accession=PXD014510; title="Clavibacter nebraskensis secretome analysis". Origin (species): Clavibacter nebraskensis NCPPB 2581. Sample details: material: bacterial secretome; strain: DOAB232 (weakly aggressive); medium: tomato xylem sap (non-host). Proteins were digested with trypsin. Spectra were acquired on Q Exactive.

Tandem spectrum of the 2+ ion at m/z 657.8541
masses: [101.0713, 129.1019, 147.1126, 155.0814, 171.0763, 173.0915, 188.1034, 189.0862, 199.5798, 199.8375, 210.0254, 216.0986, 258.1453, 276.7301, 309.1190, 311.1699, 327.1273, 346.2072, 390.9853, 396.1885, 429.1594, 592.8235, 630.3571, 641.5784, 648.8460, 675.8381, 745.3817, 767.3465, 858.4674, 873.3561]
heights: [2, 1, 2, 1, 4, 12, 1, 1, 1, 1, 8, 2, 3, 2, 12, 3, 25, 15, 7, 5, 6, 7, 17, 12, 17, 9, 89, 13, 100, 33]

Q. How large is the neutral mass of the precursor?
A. Multiplying (m/z − 1.00728) by 2 gives a neutral mass of 1313.694 Da.

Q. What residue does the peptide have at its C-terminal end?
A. Lysine (K).

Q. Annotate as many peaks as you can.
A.
| m/z | ion |
|---|---|
| 147.1126 | y1 +K |
| 346.2072 | y3 +AQ |
| 630.3571 | y6 +NAV |
| 745.3817 | y7 +D |
| 858.4674 | y8 +I |
| 216.0986 | b2 +QS |
| 129.1019 | y1-H2O |
| 258.1453 | y2-NH3 |
| 327.1273 | b3-NH3 |
| 101.0713 | a1 |
| 188.1034 | a2 |
| 648.8460 | parent-H2O^2 |

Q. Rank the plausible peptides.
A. QSQLIDNAVAQK (0.99)

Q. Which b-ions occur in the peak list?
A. b2.